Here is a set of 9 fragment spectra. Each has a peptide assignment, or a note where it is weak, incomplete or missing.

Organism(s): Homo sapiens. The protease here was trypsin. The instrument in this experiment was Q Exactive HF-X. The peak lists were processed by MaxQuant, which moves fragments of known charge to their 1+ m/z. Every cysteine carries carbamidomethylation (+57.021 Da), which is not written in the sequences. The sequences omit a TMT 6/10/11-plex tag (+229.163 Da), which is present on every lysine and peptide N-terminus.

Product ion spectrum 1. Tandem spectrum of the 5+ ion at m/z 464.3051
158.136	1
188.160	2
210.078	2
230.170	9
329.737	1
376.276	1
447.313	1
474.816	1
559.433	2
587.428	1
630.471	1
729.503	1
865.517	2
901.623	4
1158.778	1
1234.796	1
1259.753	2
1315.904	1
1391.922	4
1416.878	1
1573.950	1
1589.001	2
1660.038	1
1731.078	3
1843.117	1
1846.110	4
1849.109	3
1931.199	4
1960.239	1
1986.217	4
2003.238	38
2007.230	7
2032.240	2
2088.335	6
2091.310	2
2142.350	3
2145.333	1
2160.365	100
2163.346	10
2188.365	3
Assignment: KAASGEGKPKAK (high)
Monoisotopic mass: 2316.4867 Da
Bond coverage: 7 of 11
Protein: Histone H1.3 (H1-3, P16402)
Ions assigned: [(230.170, "whole tag"), (329.737, "b2^2"), (376.276, "y1"), (447.313, "y2"), (559.433, "a1"), (587.428, "b1"), (630.471, "a2"), (729.503, "b3"), (901.623, "y4"), (1315.904, "y6"), (1416.878, "b8"), (1589.001, "y9"), (1660.038, "y10"), (1731.078, "y11")]

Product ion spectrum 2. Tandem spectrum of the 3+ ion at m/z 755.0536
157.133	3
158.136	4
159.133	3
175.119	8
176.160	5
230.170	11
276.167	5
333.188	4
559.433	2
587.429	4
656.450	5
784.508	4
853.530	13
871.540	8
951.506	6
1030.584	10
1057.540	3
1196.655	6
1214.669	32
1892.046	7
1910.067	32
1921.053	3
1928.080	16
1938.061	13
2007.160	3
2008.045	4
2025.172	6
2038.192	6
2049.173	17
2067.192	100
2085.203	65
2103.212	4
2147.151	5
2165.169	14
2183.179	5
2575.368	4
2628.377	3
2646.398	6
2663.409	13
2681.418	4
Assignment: KS(ph)QS(ph)PSPKNESAR (moderate); or KS(ph)QSPS(ph)PKNESAR (very low); or KSQS(ph)PS(ph)PKNESAR (very low)
Protein: Protein SCAF11 (SCAF11, Q99590)
Ions assigned, assuming the first: [(175.119, "y1"), (230.170, "whole tag"), (333.188, "y3"), (559.433, "a1"), (587.429, "b1"), (656.450, "b2-98"), (784.508, "b3-98"), (951.506, "b4-98"), (1030.584, "y7"), (1196.655, "y9-18"), (1214.669, "y9")]

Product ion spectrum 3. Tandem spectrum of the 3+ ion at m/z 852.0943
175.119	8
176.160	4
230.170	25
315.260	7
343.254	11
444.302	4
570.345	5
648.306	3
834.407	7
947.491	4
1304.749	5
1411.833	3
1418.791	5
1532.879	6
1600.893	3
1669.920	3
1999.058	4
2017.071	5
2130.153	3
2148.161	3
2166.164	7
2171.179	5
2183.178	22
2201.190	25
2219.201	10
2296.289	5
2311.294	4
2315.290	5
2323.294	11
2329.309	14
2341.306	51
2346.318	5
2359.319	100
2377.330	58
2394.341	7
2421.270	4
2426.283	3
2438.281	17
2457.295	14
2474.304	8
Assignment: LTGS(ph)TSS(ph)LNKLSVQSSGNR (very low); or LTGS(ph)TS(ph)SLNKLSVQSSGNR (very low); or LTGSTS(ph)S(ph)LNKLSVQSSGNR (very low); or LTGS(ph)T(ph)SSLNKLSVQSSGNR (very low)
Ions assigned, assuming the first: [(175.119, "y1"), (230.170, "whole tag"), (315.260, "a1"), (343.254, "b1"), (444.302, "b2"), (570.345, "b4-98"), (648.306, "y6"), (834.407, "y8"), (947.491, "y9"), (1304.749, "y10"), (1418.791, "y11"), (1600.893, "y13-98")]

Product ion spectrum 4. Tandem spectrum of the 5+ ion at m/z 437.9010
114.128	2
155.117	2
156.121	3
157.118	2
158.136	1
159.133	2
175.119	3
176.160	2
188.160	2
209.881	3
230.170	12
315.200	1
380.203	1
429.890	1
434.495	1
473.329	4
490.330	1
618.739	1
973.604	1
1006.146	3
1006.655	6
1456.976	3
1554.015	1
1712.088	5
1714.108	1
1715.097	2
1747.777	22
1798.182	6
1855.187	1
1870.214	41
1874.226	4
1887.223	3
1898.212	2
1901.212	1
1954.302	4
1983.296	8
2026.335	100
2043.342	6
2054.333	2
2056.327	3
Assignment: AAKPKTAKPK (low)
Ions assigned: [(230.170, "whole tag"), (434.495, "p-17^5"), (473.329, "y2"), (1456.976, "y7")]

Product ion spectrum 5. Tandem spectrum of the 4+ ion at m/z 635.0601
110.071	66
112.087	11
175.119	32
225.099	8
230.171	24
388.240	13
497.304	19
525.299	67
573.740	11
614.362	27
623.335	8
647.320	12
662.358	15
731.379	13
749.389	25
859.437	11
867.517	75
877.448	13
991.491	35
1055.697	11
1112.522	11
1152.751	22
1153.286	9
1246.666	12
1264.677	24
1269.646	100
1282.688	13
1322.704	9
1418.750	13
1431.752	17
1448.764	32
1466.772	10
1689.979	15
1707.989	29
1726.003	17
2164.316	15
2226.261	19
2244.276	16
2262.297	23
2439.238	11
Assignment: GTHHSQNPS(ph)PGSSSPRPSVVGR (low); or GTHHSQNPSPGSSS(ph)PRPSVVGR (low)
Protein: Rotatin (RTTN, Q86VV8)
Ions assigned, assuming the first: [(110.071, "H immonium"), (112.087, "R-17 immonium"), (175.119, "y1"), (225.099, "int(HS)"), (230.171, "whole tag"), (388.240, "b2"), (497.304, "a3"), (525.299, "b3"), (614.362, "y6"), (662.358, "b4"), (731.379, "b5-18"), (749.389, "b5"), (859.437, "b6-18"), (867.517, "y8"), (877.448, "b6"), (991.491, "b7"), (1264.677, "y13-18"), (1282.688, "y13"), (1448.764, "y15-98")]

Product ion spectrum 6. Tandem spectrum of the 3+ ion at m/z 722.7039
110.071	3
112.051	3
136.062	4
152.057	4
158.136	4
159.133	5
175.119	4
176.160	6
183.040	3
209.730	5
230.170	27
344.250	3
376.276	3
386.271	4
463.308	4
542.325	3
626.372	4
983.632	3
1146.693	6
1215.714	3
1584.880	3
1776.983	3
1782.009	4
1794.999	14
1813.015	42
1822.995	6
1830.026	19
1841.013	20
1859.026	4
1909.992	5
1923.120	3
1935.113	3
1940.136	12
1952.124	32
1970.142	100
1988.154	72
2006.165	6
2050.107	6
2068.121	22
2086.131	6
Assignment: RSS(ph)NVS(ph)YKYSK (low); or RS(ph)SNVS(ph)YKYSK (low)
Protein: Cation-independent mannose-6-phosphate receptor (IGF2R, P11717)
Ions assigned, assuming the first: [(230.170, "whole tag"), (376.276, "y1"), (386.271, "b1"), (463.308, "y2"), (542.325, "b3-98"), (626.372, "y3"), (983.632, "y4"), (1146.693, "y5"), (1215.714, "y6-98")]

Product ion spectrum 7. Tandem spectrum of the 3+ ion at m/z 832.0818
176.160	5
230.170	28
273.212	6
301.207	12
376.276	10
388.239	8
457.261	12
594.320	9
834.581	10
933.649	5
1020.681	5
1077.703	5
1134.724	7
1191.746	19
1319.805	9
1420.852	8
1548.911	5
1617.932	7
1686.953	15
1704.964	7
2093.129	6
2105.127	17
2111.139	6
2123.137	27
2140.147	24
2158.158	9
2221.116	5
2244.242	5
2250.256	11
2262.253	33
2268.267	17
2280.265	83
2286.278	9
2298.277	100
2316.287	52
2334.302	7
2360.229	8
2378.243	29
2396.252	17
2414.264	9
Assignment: ASS(ph)HSS(ph)QTQGGGSVTKK (moderate); or ASS(ph)HS(ph)SQTQGGGSVTKK (very low)
Protein: Prelamin-A/C (LMNA, P02545)
Ions assigned, assuming the first: [(230.170, "whole tag"), (273.212, "a1"), (301.207, "b1"), (376.276, "y1"), (388.239, "b2"), (457.261, "b3-98"), (594.320, "b4-98"), (834.581, "y3"), (933.649, "y4"), (1020.681, "y5"), (1077.703, "y6"), (1134.724, "y7"), (1191.746, "y8"), (1319.805, "y9"), (1420.852, "y10"), (1548.911, "y11"), (1617.932, "y12-98"), (1704.964, "y13-98")]

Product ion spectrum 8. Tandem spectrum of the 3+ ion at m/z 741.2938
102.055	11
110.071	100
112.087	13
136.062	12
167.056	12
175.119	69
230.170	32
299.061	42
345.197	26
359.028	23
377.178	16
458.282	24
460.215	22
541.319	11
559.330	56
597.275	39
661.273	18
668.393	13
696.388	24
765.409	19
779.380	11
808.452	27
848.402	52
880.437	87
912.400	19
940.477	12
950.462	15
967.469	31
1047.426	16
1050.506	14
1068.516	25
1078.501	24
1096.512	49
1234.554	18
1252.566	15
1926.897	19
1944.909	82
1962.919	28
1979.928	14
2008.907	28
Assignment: DLTHS(ph)DSESS(ph)LHM(ox)SDR (low); or DLTHS(ph)DSES(ph)SLHM(ox)SDR (very low); or DLTHSDS(ph)ESS(ph)LHM(ox)SDR (very low); or DLTHSDSES(ph)S(ph)LHM(ox)SDR (very low)
Protein: Stromal interaction molecule 1 (STIM1, Q13586)
Ions assigned, assuming the first: [(102.055, "E immonium"), (110.071, "H immonium"), (112.087, "R-17 immonium"), (175.119, "y1"), (230.170, "whole tag"), (345.197, "b1"), (377.178, "y3"), (458.282, "b2"), (460.215, "y4-64"), (541.319, "b3-18"), (559.330, "b3"), (597.275, "y5-64"), (661.273, "y5"), (668.393, "a4"), (696.388, "b4"), (765.409, "b5-98"), (880.437, "b6-98"), (967.469, "b7-98"), (1047.426, "b7-18"), (1096.512, "b8-98")]

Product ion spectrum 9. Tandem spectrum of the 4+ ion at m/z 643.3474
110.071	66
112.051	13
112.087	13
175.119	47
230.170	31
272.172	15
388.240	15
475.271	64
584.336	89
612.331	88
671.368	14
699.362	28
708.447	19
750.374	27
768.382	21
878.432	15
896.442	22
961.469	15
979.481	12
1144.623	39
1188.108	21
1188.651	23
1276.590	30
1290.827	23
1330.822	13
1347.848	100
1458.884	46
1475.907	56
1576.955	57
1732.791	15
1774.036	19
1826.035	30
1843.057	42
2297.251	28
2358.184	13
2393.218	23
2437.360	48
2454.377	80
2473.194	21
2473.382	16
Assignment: ASSHSS(ph)QTQGGGSVTKKR (high); or ASSHSSQT(ph)QGGGSVTKKR (very low)
Monoisotopic mass: 2569.3582 Da
Bond coverage: 9 of 17
Protein: Prelamin-A/C (LMNA, P02545)
Ions assigned, assuming the first: [(110.071, "H immonium"), (112.087, "R-17 immonium"), (175.119, "y1"), (230.170, "whole tag"), (388.240, "b2"), (475.271, "b3"), (584.336, "a4"), (612.331, "b4"), (671.368, "a5"), (699.362, "b5"), (768.382, "b6-98"), (896.442, "b7-98"), (1290.827, "y8"), (1330.822, "y9-17"), (1347.848, "y9"), (1458.884, "y10-17"), (1475.907, "y10"), (1576.955, "y11"), (1774.036, "y13-98")]